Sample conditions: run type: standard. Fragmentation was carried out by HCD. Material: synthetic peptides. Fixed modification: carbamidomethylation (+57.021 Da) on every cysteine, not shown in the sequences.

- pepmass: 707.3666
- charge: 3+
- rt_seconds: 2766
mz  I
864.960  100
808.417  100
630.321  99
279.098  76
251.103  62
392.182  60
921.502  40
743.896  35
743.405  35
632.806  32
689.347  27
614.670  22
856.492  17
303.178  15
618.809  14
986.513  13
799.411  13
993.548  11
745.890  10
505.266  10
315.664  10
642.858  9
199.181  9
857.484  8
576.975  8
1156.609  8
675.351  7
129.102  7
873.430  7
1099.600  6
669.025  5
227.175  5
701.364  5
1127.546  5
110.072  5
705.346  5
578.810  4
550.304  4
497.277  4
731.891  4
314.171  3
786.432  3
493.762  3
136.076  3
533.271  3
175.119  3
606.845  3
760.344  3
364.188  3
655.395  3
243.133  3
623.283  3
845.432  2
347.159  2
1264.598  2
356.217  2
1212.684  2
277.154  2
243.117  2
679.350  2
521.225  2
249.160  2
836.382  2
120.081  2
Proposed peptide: DYLIEAMKYHLLPTEQR (99%)
Calculated monoisotopic mass: 2119.0772 Da
Matched intensity: 90%
Observed mass: 2119.078 Da
Peak annotations:
175.119	y_1
303.178	y_2
533.271	y_4
630.321	y_5
315.664	y_5++
743.405	y_6
856.492	y_7
993.548	y_8
497.277	y_8++
1156.609	y_9
578.810	y_9++
642.858	y_10++
743.896	y_12++
808.417	y_13++
864.960	y_14++
576.975	y_14+++
921.502	y_15++
614.670	y_15+++
669.025	y_16+++
279.098	b_2
392.182	b_3
505.266	b_4
705.346	b_6
836.382	b_7
1127.546	b_9
1264.598	b_10
632.806	b_10++
689.347	b_11++
745.890	b_12++
799.411	y_13-H2O++
251.103	a_2
364.188	a_3
701.364	prec-H2O+++
199.181	internal LI-CO
227.175	internal LI
243.133	internal IE
249.160	internal YL-CO
277.154	internal YL
314.171	internal IEA
356.217	internal LIE
110.072	Imm-H
136.076	Imm-Y